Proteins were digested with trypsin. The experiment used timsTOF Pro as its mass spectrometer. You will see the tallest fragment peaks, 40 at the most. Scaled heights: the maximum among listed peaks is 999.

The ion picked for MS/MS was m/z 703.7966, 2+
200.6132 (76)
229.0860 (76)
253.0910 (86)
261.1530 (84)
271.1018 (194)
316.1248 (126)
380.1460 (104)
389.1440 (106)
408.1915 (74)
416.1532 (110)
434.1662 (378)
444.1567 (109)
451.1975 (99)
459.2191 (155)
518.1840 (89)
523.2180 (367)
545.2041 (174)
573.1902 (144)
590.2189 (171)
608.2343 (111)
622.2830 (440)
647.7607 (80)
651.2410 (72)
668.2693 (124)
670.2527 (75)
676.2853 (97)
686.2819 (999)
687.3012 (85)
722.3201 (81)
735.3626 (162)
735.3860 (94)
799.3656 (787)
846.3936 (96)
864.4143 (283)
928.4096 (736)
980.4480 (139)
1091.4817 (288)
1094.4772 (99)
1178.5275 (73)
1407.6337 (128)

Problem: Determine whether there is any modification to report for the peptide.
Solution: Yes, list oxidation on M10.

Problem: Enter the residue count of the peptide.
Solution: 12 residues long.

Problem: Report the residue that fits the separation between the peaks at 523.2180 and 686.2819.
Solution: The spacing comes out at 163.0639. That corresponds to tyrosine (Y), residue mass 163.0633.

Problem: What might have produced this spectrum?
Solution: GGNSYEIYDM(ox)NK (confidence 0.99)

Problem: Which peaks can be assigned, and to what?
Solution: {"261.1530": "y2", "316.1248": "b4", "380.1460": "internal SYE", "408.1915": "y3", "459.2191": "y4-CH4SO", "523.2180": "y4", "590.2189": "b6-H2O", "608.2343": "b6", "622.2830": "y5-CH4SO", "668.2693": "y5-H2O", "686.2819": "y5", "735.3626": "y6-CH4SO", "799.3656": "y6", "864.4143": "y7-CH4SO", "928.4096": "y7", "1091.4817": "y8"}

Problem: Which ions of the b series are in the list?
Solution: b4 and b6.

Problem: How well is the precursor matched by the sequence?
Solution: We calculate m/z 703.7983, so the error is -2.4 ppm.